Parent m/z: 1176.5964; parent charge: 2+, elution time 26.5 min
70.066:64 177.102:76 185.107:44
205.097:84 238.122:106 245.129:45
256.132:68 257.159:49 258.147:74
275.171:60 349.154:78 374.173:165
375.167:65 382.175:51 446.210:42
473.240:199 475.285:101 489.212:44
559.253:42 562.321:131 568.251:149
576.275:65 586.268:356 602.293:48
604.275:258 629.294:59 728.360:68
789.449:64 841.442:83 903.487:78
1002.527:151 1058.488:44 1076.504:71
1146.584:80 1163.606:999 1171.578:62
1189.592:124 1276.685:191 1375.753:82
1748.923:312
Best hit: GFGSPSAPFEVIPYNNLSSLQK [0.99]
Mods: none
Chemical formula: C108H162N26O33
Calculated monoisotopic mass: 2351.1798 Da
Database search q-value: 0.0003
Protein match: Ornithine aminotransferase, mitochondrial (410582, A0A7M7IW91)
Location: 246-267
Organism: Apis mellifera
Precursor neutral mass: 2351.178 Da
Residues the ladder does not order: G1-F2, G3-S4, S6-A7, P8-E10, P13-Y14, N16-L17, S19-L20, Q21-K22
Peak annotations: {"y_2": 275.171, "y_4": 475.285, "y_5": 562.321, "y_7": 789.449, "y_8": 903.487, "y_10": 1163.606, "y_11": 1276.685, "y_12": 1375.753, "y_15": 1748.923, "y_18(2+)": 1002.527, "b_2": 205.097, "b_4": 349.154, "b_5": 446.210, "b_7": 604.275, "b_11": 1076.504, "b_12": 1189.592, "y_2-H2O": 257.159, "y_2-NH3": 258.147, "y_10-NH3": 1146.584, "b_7-H2O": 586.268, "b_11-H2O": 1058.488, "b_12-H2O": 1171.578, "a_2": 177.102, "a_7": 576.275, "PSA-H2O internal": 238.122, "PF internal": 245.129, "PSA internal": 256.132, "PFE internal": 374.173, "PYN internal": 375.167, "PFEV internal": 473.240, "PYNN internal": 489.212, "PYNNL internal": 602.293, "PSAPFE internal": 629.294, "imm P": 70.066}

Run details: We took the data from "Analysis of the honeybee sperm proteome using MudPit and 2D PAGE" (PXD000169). The sample originates from Apis mellifera. Recorded for this sample: material: sperm; time: adult male, 2-3 weeks after emergence; method: MudPIT, strong cation exchange then C18, Agilent QTOF. Proteolytic enzyme: trypsin.